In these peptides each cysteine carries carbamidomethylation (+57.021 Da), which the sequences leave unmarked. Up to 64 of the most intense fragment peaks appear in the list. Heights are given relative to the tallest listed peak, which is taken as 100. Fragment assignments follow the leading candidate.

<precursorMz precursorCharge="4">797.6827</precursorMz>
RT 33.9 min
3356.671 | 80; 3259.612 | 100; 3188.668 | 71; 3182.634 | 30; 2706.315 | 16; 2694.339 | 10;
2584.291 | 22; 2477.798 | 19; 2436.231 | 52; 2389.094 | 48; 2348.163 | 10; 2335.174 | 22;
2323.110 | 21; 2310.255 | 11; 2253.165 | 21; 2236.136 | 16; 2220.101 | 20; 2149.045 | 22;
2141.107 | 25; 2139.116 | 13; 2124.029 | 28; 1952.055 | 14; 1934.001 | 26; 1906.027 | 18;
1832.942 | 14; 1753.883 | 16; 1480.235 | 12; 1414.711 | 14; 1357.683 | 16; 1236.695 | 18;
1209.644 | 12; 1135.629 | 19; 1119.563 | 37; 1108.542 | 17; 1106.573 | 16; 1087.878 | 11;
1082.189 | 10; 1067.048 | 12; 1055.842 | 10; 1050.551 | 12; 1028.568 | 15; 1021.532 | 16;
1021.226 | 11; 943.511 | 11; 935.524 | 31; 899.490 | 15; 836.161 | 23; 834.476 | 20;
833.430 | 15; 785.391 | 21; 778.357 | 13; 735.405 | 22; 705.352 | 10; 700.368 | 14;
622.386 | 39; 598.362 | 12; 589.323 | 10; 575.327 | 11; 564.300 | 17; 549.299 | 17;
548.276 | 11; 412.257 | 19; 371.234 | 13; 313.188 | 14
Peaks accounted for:
* 735.405 = y6
* 834.476 = y7
* 935.524 = y8
* 1135.629 = y10
* 1236.695 = y11
* 564.300 = b10++
* 1952.055 = b17
* 2253.165 = b20
* 589.323 = y5-NH3
* 1934.001 = b17-H2O
* 2236.136 = b20-NH3
Top hit: KQTACKPEIAYAYKVSITSITVENVFVK 0.60
Neutral mass: 3186.702 Da

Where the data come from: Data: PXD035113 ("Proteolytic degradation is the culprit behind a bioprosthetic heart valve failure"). Source organism: Homo sapiens. For digestion, trypsin was used. MS instrument: maXis.